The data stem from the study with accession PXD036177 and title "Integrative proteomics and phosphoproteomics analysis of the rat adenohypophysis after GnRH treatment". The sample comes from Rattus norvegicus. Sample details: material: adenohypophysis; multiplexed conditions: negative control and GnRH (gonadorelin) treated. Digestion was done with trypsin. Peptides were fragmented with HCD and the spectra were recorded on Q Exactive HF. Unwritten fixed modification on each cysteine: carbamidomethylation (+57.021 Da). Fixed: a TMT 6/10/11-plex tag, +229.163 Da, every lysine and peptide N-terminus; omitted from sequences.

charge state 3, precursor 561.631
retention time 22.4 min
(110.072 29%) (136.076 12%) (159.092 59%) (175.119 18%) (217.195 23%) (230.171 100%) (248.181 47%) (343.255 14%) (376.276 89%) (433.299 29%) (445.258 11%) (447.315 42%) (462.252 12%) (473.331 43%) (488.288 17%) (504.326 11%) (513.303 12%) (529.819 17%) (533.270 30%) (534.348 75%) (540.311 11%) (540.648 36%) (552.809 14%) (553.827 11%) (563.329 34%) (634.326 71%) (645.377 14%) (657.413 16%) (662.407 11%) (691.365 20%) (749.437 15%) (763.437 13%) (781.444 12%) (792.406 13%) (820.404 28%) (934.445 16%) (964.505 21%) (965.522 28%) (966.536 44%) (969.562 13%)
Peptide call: TSDTWNSQSAK
Probability correct: 99%
Not ruled out: none
Modifications: only the fixed ones
Theoretical neutral mass: 1681.8677 Da
Explained intensity: 50%
Bonds covered: 8 of 10
Precursor neutral mass: 1681.871 Da
Stretches of unproven order: T1-D3
Assignments:
(110.072 29%)(?) (136.076 12%)(?) (159.092 59%)(immonium W) (175.119 18%)(?) (217.195 23%)(?) (230.171 100%)(cleaved tag) (248.181 47%)(?) (343.255 14%)(?) (376.276 89%)(y1) (433.299 29%)(?) (445.258 11%)(?) (447.315 42%)(y2) (462.252 12%)(?) (473.331 43%)(?) (488.288 17%)(?) (504.326 11%)(?) (513.303 12%)(?) (529.819 17%)(?) (533.270 30%)(b3) (534.348 75%)(y3) (540.311 11%)(?) (540.648 36%)(?) (552.809 14%)(?) (553.827 11%)(?) (563.329 34%)(?) (634.326 71%)(b4) (645.377 14%)(y4-NH3) (657.413 16%)(?) (662.407 11%)(y4) (691.365 20%)(?) (749.437 15%)(y5) (763.437 13%)(?) (781.444 12%)(?) (792.406 13%)(a5) (820.404 28%)(b5) (934.445 16%)(b6) (964.505 21%)(?) (965.522 28%)(?) (966.536 44%)(?) (969.562 13%)(?)